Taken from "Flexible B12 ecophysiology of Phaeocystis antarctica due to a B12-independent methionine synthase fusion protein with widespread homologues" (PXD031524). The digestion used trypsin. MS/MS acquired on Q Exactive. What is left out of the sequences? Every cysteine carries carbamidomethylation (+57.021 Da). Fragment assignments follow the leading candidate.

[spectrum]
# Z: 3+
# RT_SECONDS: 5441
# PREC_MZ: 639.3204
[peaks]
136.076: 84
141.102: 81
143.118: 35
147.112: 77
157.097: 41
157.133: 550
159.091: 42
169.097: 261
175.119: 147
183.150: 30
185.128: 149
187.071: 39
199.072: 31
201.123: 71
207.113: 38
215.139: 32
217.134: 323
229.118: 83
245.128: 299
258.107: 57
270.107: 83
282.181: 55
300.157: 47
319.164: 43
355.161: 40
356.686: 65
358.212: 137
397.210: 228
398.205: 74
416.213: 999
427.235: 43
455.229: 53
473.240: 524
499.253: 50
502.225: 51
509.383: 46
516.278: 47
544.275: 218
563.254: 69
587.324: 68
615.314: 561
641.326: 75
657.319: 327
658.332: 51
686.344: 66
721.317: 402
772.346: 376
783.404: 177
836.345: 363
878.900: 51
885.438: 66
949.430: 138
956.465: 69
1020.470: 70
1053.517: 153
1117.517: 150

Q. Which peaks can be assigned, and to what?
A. 147.112 [y1+] | 157.133 [a2+] | 185.128 [b2+] | 258.107 [int(DAA)] | 270.107 [int(PGD)] | 282.181 [b3+] | 300.157 [int(LDA)] | 319.164 [y3+] | 355.161 [int(DAAP)] | 358.212 [int(IPF)] | 397.210 [int(PALD)] | 398.205 [y4-H2O+] | 416.213 [y4+] | 473.240 [int(PFLD)] | 499.253 [y5-CH4SO+] | 502.225 [y10-NH3++] | 544.275 [int(PFLDA)] | 563.254 [y5+] | 615.314 [int(PFLDAA)] | 657.319 [y7-CH4SO+] | 721.317 [y7+] | 772.346 [y8-CH4SO+] | 836.345 [y8+] | 949.430 [y9+] | 956.465 [y10-CH4SO+] | 1020.470 [y10+] | 1053.517 [y11-CH4SO+] | 1117.517 [y11+]

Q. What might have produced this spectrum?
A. AIPFLDAAPALDGTM(+15.99)PGDK - almost certain

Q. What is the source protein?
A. Uncharacterized protein (PANT1444_LOCUS13076, A0A7S0EXK0), residues 46 to 64.

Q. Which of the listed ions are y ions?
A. y1, y3, y4, y5, y7, y8, y9, y10 and y11.

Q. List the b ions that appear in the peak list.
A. b2 and b3.

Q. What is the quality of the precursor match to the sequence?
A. theoretical_mz=639.3205; error=-0.2 ppm.